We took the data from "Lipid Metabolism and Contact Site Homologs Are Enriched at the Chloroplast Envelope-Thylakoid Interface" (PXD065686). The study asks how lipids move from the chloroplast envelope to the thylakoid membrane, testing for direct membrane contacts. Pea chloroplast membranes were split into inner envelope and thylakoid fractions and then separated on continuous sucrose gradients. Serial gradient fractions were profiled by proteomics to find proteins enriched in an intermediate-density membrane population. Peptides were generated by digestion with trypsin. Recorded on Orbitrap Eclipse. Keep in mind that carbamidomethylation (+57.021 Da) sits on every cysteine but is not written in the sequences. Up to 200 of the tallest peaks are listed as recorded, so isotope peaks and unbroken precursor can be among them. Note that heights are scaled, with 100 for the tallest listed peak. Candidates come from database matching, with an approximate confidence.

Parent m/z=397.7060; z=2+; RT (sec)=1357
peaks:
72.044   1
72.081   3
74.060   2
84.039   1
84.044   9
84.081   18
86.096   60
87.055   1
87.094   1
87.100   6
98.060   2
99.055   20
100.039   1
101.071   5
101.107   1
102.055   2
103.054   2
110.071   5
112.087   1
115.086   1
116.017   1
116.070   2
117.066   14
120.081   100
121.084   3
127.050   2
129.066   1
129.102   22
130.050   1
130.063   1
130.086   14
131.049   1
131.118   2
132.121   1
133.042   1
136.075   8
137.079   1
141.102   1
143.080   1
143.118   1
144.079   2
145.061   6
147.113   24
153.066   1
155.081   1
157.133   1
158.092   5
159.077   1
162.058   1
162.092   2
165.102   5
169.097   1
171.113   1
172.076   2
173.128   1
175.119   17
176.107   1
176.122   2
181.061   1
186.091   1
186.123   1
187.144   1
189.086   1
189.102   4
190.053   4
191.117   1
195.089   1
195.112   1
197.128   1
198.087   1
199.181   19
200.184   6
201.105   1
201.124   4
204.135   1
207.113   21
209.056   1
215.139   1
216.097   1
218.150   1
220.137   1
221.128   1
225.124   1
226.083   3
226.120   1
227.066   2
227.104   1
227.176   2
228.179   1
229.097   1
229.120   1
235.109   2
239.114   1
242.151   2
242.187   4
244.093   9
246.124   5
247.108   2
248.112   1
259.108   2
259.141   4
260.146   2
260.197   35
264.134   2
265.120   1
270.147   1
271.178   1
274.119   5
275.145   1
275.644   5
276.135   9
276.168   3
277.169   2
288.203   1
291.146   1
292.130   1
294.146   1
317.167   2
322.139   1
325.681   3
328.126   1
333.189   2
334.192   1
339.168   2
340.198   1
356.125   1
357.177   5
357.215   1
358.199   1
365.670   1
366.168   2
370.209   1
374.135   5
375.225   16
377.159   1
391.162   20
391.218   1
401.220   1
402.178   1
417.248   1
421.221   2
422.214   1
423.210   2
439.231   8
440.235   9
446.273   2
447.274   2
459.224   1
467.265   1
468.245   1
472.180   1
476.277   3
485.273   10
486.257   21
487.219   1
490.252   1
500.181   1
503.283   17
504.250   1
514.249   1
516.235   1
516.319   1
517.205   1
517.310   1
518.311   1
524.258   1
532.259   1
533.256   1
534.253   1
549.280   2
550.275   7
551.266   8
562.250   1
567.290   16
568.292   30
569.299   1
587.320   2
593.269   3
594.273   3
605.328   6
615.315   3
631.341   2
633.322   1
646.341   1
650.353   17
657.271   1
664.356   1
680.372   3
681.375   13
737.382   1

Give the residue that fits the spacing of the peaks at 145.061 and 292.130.
With a residue mass of 147.068, phenylalanine (F) matches the gap of 147.069.

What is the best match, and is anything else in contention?
  GSFQDLK (very high, 98%)

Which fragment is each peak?
y1: 147.113
y2: 260.197
y3: 375.225
y4: 503.283
y5: 650.353
y5^2+: 325.681
y6: 737.382
b2: 145.061
b3: 292.130
y1-H2O: 129.102
y1-NH3: 130.086
y2-H2O: 242.187
y3-H2O: 357.215
y3-NH3: 358.199
y4-H2O: 485.273
y4-NH3: 486.257
y5-NH3: 633.322
y5-NH3^2+: 317.167
b2-H2O: 127.050
b3-H2O: 274.119
b4-H2O: 402.178
b5-H2O: 517.205
a2: 117.066
a3: 264.134
DL-CO internal: 201.124
SF-CO internal: 207.113
QD-CO internal: 216.097
DL internal: 229.120
SF internal: 235.109
QD internal: 244.093
FQ internal: 276.135
QDL internal: 357.177
FQD internal: 391.162
FQDL internal: 504.250
imm Q-NH3: 84.044
imm K-NH3: 84.081
imm L/I: 86.096
imm Q: 101.071
imm K: 101.107
imm F: 120.081
imm L/I iso1: 87.100
imm F iso1: 121.084

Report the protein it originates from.
Major facilitator superfamily (MFS) profile domain-containing protein (KIW84_075686, A0A9D4VW02, Pisum sativum), residues 292 to 298.

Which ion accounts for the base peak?
Ion imm F is the peak at m/z 120.081: the immonium ion of phenylalanine.